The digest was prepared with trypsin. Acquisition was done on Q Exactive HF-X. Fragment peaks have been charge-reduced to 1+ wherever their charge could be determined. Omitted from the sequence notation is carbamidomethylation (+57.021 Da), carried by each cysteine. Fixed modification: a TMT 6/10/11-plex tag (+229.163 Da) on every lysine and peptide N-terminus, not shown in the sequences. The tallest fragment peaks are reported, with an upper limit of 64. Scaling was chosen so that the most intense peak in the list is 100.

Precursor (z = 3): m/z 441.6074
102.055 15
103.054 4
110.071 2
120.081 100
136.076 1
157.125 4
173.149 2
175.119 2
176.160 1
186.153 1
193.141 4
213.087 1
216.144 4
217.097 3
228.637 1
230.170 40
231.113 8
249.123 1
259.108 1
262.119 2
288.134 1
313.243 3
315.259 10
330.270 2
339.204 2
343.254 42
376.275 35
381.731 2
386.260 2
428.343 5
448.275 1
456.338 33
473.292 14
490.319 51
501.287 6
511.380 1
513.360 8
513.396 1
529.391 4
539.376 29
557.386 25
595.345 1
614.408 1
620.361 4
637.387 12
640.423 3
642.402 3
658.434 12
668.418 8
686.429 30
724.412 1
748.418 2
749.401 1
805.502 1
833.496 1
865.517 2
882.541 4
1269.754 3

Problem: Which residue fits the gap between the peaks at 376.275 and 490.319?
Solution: With a residue mass of 114.043, asparagine (N) matches the gap of 114.044.

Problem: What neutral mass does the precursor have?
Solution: Using (m/z − 1.00728) × 3, the mass is 1321.800 Da.

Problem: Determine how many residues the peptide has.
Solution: Residue count: 7.

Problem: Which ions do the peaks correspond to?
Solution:
ion	m/z
y1	376.275
y2	490.319
y3	637.387
b1	343.254
b2	456.338
b3	557.386
b4	686.429
b5	833.496
y2-NH3	473.292
y3-NH3	620.361
y4-H2O	748.418
y4-NH3	749.401
b3-H2O	539.376
b4-H2O	668.418
a1	315.259
a2	428.343
a3	529.391
a4	658.434
a5	805.502
int FN	262.119
imm E	102.055
imm F	120.081
intact tag	230.170

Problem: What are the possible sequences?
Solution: LLTEFNK
Confidence: high

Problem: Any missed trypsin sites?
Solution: Missed sites: 0.